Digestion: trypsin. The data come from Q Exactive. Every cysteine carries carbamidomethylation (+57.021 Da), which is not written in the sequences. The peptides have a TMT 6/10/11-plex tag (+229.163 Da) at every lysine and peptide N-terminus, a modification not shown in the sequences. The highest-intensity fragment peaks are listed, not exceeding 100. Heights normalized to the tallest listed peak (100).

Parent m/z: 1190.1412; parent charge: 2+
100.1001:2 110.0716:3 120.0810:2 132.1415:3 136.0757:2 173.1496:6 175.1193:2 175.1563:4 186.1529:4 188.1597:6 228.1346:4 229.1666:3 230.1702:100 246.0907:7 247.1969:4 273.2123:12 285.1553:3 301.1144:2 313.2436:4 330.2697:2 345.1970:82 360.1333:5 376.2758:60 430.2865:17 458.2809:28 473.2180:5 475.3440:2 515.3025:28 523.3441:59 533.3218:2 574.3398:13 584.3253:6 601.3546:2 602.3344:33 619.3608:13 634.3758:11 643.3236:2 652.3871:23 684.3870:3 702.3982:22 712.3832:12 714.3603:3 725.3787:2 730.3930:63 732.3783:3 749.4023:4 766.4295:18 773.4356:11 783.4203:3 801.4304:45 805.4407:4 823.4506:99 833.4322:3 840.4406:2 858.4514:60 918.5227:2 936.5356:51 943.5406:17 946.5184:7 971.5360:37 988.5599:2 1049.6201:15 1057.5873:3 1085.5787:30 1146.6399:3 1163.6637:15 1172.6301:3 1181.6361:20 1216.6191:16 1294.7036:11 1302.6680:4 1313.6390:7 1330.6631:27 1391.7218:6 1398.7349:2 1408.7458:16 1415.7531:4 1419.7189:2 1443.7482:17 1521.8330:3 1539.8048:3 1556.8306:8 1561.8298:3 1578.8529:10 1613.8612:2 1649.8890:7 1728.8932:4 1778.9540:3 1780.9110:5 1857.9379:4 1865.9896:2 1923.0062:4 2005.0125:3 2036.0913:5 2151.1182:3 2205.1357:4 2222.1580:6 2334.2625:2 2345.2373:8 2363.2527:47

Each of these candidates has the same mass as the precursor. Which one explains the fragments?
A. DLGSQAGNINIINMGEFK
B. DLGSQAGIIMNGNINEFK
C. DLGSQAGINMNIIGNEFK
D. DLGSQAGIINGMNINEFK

The peptide is DLGSQAGINMNIIGNEFK (C).

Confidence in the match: 99%
Fragment matches: {"120.0810": "imm F", "228.1346": "int. IN", "230.1702": "whole tag", "246.0907": "int. NM", "285.1553": "int. GIN", "301.1144": "int. GNE", "345.1970": "b1+", "360.1333": "int. NMN", "376.2758": "y1+", "430.2865": "a2+", "458.2809": "b2+", "473.2180": "int. INMN", "515.3025": "b3+", "523.3441": "y2+", "574.3398": "a4+", "584.3253": "b4-H2O+", "602.3344": "b4+", "634.3758": "y3-H2O+", "652.3871": "y3+", "702.3982": "a5+", "712.3832": "b5-H2O+", "730.3930": "b5+", "749.4023": "y4-NH3+", "766.4295": "y4+", "773.4356": "a6+", "783.4203": "b6-H2O+", "801.4304": "b6+", "805.4407": "y5-H2O+", "823.4506": "y5+", "840.4406": "b7-H2O+", "858.4514": "b7+", "918.5227": "y6-H2O+", "936.5356": "y6+", "943.5406": "a8+", "971.5360": "b8+", "1049.6201": "y7+", "1057.5873": "a9+", "1085.5787": "b9+", "1146.6399": "y8-NH3+", "1163.6637": "y8+", "1181.6361": "parent-NH3++", "1216.6191": "b10+", "1294.7036": "y9+", "1302.6680": "a11+", "1313.6390": "b11-NH3+", "1330.6631": "b11+", "1391.7218": "y10-NH3+", "1408.7458": "y10+", "1415.7531": "a12+", "1443.7482": "b12+", "1521.8330": "y11+", "1539.8048": "b13-NH3+", "1556.8306": "b13+", "1561.8298": "y12-NH3+", "1578.8529": "y12+", "1613.8612": "b14+", "1649.8890": "y13+"}